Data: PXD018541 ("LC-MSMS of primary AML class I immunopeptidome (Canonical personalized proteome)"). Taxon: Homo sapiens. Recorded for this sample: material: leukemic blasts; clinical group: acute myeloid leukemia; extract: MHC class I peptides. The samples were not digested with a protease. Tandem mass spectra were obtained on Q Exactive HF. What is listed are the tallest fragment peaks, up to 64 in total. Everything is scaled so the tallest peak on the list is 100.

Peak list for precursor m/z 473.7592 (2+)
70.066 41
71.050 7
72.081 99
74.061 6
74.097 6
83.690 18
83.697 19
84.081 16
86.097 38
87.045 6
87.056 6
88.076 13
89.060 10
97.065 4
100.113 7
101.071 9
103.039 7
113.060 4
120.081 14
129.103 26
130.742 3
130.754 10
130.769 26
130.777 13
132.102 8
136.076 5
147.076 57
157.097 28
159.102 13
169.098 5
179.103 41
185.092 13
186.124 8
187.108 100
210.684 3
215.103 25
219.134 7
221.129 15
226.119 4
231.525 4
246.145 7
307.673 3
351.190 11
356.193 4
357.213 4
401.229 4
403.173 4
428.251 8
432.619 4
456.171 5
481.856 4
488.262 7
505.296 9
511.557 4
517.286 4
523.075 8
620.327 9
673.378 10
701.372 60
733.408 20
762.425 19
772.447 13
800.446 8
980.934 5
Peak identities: 70.066 -> imm. P; 72.081 -> imm. V; 87.056 -> imm. N; 120.081 -> imm. F; 147.076 -> y2; 157.097 -> a2; 185.092 -> b2; 246.145 -> y3; 351.190 -> b6++; 401.229 -> internal-PFR; 488.262 -> b4; 517.286 -> internal-FRVN; 673.378 -> a6; 701.372 -> b6; 762.425 -> y7; 772.447 -> a7; 800.446 -> b7
Interpretation: SPFRVNVGA
Probability correct: 95%
Competing matches: n/a
Mods: none
Formula: C42H67N13O12
Theoretical neutral mass: 945.5032 Da
Error: +0.7 ppm
Share of listed intensity explained: 41%
Species: Homo sapiens
Measured neutral mass: 945.504 Da